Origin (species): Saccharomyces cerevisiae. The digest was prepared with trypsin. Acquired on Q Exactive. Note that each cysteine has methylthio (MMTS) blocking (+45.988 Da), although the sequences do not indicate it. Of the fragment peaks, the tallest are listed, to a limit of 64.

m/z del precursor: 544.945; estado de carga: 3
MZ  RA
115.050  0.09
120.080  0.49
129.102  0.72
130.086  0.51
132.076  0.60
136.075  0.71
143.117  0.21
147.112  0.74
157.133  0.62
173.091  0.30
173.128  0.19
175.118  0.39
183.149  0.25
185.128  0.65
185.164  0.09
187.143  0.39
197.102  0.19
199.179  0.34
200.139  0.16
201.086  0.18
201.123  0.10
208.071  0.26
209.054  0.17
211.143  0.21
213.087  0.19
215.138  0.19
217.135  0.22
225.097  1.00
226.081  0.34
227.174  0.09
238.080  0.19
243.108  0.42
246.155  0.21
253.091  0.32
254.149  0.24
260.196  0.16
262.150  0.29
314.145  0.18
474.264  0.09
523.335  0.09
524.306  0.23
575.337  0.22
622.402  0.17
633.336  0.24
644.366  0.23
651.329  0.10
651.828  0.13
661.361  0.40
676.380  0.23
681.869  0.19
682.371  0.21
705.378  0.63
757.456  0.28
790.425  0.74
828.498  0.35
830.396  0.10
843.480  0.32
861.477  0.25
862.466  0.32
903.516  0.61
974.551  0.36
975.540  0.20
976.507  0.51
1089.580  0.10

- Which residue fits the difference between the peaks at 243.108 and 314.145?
  Here the gap is 71.037, a match for alanine (A) with its residue mass of 71.037.

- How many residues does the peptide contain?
  The peptide has 14 residues.

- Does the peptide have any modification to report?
  No, none to report.

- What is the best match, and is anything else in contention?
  {"NQAETLDSIHTYLK": "99%"}

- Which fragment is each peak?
  129.102 [y1-H2O], 130.086 [y1-NH3], 136.075 [immonium Y], 147.112 [y1], 225.097 [b2-H2O], 226.081 [b2-NH3], 243.108 [b2], 260.196 [y2], 314.145 [b3], 524.306 [y4], 651.828 [y11-NH3^2+], 661.361 [y5], 861.477 [y7], 976.507 [y8], 1089.580 [y9]

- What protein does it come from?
  Uncharacterized protein YLR287C (YLR287C, Q05881), residues 274 to 287.

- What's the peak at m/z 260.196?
  The identity of the m/z 260.196 peak is y2: the last 2 residues (LK), charge 1+.

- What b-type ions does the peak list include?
  b2 and b3.

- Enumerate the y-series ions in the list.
  y1, y2, y4, y5, y7, y8 and y9.